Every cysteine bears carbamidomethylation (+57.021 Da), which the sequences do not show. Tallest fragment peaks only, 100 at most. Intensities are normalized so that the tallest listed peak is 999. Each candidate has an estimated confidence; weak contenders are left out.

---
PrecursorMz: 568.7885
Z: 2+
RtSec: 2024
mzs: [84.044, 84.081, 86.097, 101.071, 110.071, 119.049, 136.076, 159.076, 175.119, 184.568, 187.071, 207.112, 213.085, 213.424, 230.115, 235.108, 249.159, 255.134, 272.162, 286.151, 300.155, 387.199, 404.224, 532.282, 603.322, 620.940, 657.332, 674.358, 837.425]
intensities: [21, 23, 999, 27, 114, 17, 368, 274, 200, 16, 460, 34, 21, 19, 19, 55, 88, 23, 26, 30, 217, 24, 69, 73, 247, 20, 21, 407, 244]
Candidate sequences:
- DALYAAQTQR 99%
Modifications: none
Calculated monoisotopic mass: 1135.5622 Da
Intensity explained: 92%
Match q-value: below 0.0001
Peak labels:
84.044 → imm. Q-NH3
86.097 → imm. L/I
101.071 → imm. Q
136.076 → imm. Y
159.076 → a(2)
175.119 → y(1)
187.071 → b(2)
207.112 → int. YA-CO
230.115 → int. QT
235.108 → int. YA
272.162 → a(3)
286.151 → y(2)-NH3
300.155 → b(3)
387.199 → y(3)-NH3
404.224 → y(3)
532.282 → y(4)
603.322 → y(5)
657.332 → y(6)-NH3
674.358 → y(6)
837.425 → y(7)

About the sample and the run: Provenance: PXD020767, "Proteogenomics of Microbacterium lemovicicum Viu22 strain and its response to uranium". Organism of origin: Microbacterium sp. LEw-1055. Sample conditions: strain: Viu22. Peptides were generated by digestion with trypsin. Spectra were acquired on Q Exactive HF.